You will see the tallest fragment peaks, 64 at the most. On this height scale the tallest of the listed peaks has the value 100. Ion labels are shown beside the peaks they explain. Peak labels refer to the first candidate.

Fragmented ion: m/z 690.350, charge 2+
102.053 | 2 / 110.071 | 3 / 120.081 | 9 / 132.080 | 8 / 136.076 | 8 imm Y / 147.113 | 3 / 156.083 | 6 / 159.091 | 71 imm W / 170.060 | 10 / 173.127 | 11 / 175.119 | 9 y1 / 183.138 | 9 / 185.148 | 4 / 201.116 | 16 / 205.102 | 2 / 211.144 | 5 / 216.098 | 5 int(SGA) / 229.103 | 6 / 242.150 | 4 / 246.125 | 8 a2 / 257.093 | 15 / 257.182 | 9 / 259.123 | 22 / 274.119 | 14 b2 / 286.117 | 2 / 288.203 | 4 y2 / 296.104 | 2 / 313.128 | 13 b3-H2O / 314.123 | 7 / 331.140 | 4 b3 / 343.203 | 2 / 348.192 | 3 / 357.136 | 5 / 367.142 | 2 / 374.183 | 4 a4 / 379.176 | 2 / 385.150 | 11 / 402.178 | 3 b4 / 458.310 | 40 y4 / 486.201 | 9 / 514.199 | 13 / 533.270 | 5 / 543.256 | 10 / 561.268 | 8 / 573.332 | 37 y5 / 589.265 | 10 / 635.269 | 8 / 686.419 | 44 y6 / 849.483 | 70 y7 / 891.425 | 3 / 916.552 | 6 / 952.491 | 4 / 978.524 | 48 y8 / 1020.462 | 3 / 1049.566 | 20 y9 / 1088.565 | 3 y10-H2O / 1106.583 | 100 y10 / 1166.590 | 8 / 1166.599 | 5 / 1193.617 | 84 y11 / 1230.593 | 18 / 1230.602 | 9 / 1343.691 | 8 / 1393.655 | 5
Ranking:
* WSGAEYIDGLLR (very high)
PTMs: none
Cleavages seen: 10 of 11

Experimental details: Protease used: trypsin.